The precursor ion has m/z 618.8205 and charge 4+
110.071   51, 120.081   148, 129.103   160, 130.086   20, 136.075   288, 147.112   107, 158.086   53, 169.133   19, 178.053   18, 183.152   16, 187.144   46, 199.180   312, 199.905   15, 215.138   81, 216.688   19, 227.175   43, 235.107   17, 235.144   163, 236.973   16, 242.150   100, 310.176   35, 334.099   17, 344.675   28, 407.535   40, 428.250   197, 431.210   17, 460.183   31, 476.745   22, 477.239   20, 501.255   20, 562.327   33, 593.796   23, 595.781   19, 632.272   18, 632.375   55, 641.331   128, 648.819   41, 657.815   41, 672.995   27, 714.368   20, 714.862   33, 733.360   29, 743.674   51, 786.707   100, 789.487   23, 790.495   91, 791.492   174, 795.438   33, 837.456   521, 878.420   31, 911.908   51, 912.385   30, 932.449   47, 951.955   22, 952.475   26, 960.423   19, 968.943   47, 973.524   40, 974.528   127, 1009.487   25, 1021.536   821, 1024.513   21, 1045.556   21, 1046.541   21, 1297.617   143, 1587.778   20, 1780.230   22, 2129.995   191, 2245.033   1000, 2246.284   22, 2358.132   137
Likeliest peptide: TKNNQFQALLQYADPVSAQHAK (0.90)
Chemical formula: C109H170N32O34
Theoretical neutral mass: 2471.2557 Da
Precursor mass error: -1.1 ppm
Intensity explained: 29%
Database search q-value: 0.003
Taxon: Homo sapiens
Cleavage: one end was not made by the enzyme
Order taken from the database: T1-F6, Y12-A13, P15-V16, S17-A21
Identified fragments: y8 at 837.456 | immonium Y at 136.075 | y1-H2O at 129.103 | immonium F at 120.081 | y12-NH3 at 1297.617 | y6 at 641.331 | y1 at 147.112 | immonium H at 110.071 | b8 at 932.449 | y12(2+) at 657.815 | y12-H2O(2+) at 648.819 | b6 at 733.360 | y9 at 952.475 | y11(2+) at 593.796 | y9(2+) at 476.745 | b9 at 1045.556 | y1-NH3 at 130.086 | y13(2+) at 714.368 | b7(2+) at 431.210

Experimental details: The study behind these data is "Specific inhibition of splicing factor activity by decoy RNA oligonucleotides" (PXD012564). The sample analysed here came from Homo sapiens. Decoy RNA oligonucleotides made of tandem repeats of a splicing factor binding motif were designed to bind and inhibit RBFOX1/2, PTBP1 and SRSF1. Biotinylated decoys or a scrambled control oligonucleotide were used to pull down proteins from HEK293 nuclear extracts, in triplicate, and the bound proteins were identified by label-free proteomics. The sample: strain: HEK293; material: nuclear extract; extract: biotinylated RNA oligonucleotide pull-down. Proteins were digested with trypsin. The instrument used was Q Exactive. Note that fragments of known charge are reported as if singly charged.